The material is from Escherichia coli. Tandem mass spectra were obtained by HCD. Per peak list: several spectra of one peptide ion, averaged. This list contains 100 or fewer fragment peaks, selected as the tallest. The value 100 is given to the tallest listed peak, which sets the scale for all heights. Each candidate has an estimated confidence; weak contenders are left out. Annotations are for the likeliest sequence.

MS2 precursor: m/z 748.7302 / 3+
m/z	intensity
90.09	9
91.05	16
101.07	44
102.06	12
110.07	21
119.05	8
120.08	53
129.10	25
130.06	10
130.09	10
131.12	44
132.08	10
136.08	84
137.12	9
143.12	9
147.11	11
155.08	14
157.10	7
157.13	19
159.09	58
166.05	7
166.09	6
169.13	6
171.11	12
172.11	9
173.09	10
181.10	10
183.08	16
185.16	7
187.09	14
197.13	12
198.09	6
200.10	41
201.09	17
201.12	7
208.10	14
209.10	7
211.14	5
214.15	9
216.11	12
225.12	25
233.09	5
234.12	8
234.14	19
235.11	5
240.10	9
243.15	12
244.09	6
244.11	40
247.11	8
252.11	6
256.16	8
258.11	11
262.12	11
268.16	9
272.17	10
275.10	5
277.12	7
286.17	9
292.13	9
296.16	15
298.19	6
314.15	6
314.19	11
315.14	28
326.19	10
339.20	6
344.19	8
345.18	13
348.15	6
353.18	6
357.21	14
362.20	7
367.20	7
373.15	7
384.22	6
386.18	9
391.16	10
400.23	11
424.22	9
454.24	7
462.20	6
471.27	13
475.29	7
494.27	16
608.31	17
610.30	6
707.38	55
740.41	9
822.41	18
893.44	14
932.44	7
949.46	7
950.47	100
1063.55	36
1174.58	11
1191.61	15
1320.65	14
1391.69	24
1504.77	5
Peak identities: 286.17 y_2; 357.21 y_3; 494.27 y_4; 608.31 y_5; 707.38 y_6; 822.41 y_7; 893.44 y_8; 950.47 y_9; 1063.55 y_10; 1191.61 y_11; 1320.65 y_12; 1391.69 y_13; 1504.77 y_14; 740.41 b_7; 268.16 y_2-H2O; 339.20 y_3-H2O; 1174.58 y_11-NH3; 225.12 b_2-NH3; 296.16 b_3-NH3; 214.15 a_2; 244.09 int GAD; 256.16 int ALA; 315.14 int AGW; 384.22 int QALA; 101.07 imm Q; 102.06 imm E; 110.07 imm H; 159.09 imm W
Ranked matches: {"IQALAGWIAEQIGADVNHATR(+10.01)": "99%"}
Modifications: a heavy SILAC label on R21; Monoisotopic mass: 2243.1686 Da; Share of listed intensity explained: 40%; Bonds covered: 13 of 20; Source protein: Glycine--tRNA ligase beta subunit (glyS, P00961); Location: 368-388; Order taken from the database: I1-W7, T20-R21